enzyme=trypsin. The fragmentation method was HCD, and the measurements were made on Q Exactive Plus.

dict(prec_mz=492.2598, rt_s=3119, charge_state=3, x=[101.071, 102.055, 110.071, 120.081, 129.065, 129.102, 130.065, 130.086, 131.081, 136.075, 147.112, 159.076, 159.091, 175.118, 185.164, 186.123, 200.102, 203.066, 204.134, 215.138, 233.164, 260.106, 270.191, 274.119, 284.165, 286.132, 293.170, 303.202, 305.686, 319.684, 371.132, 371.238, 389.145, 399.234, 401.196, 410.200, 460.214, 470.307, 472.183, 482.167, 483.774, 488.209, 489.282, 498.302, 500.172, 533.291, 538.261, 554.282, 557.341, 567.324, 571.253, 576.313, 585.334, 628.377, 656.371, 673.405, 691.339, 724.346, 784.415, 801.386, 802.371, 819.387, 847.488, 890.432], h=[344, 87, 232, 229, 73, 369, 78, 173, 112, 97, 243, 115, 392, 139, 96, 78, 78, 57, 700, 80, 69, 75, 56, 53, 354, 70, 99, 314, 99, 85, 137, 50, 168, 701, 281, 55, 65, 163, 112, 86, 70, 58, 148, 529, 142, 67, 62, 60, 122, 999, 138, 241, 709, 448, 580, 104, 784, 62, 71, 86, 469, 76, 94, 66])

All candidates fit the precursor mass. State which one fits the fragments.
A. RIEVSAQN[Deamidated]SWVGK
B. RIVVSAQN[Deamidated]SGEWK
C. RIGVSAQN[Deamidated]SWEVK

Best fit: A
For the b and y ions, the match counts are 14 for A, 2 for B and 2 for C.

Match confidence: high
Fragment ions:
101.071,immonium Q
102.055,immonium E
129.102,y1-H2O+
130.086,y1-NH3+
131.081,int SA-CO
147.112,y1+
159.076,int SA
159.091,immonium W
186.123,y2-H2O+
200.102,int AQ
203.066,int N[Deamidated]S
204.134,y2+
270.191,b2+
274.119,int SW
284.165,b5-H2O++
293.170,b5++
303.202,y3+
319.684,b6-H2O++
371.132,int N[Deamidated]SW-H2O
371.238,a3+
389.145,int N[Deamidated]SW
399.234,b3+
401.196,y7-H2O++
410.200,y7++
470.307,a4+
488.209,int N[Deamidated]SWV
489.282,y4+
498.302,b4+
557.341,a5+
567.324,b5-H2O+
576.313,y5+
585.334,b5+
628.377,a6+
656.371,b6+
691.339,y6+
801.386,y7-H2O+
802.371,y7-NH3+
890.432,y8+